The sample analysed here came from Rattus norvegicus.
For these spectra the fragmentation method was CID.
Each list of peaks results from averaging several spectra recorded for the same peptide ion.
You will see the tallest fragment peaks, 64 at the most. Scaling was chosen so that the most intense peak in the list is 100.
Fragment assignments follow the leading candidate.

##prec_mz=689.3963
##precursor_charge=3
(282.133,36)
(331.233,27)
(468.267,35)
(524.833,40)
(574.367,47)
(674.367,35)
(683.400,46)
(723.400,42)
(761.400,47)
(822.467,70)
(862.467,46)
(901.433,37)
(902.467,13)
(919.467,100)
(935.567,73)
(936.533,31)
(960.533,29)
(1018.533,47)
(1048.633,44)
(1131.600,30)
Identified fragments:
y_3	331.23
y_6	674.37
b_8	723.40
y_7	761.40
b_9	822.47
y_9	919.47
y_10	1018.53
b_11	1048.63
Proposed sequence: SPPSIGIAVILVGTSDEVAIK
Reliability: highly likely
Other possibilities: none found
Modifications: none
Molecular formula: C93H160N22O30
Cleavages seen: 7 of 20